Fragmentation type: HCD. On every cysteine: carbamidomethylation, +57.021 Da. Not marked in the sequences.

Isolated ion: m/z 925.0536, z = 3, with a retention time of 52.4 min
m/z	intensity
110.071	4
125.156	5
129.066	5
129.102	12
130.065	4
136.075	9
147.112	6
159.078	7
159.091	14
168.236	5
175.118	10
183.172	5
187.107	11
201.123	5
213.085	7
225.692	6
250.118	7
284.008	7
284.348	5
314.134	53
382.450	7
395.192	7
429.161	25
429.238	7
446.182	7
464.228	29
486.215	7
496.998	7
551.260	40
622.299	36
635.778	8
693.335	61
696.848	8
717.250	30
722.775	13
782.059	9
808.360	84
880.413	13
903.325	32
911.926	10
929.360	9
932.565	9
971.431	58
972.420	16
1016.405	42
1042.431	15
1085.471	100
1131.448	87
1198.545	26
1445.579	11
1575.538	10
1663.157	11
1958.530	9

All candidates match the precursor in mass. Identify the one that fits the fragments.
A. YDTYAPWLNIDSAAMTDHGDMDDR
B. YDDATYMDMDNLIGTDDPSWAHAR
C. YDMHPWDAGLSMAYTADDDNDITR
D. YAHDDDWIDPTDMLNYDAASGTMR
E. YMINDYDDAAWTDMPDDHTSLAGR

Answer: D (YAHDDDWIDPTDMLNYDAASGTMR).

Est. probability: 99%
Peak annotations: 110.071 = imm(H) | 136.075 = imm(Y) | 159.091 = imm(W) | 175.118 = y(1) | 213.085 = DP internal | 314.134 = DPT internal | 429.161 = DPTD internal | 464.228 = y(4) | 486.215 = y(9)^2 | 551.260 = y(5) | 622.299 = y(6) | 693.335 = y(7) | 717.250 = b(6) | 722.775 = b(12)^2 | 808.360 = y(8) | 903.325 = b(7) | 971.431 = y(9) | 1016.405 = b(8) | 1085.471 = y(10) | 1131.448 = b(9) | 1198.545 = y(11)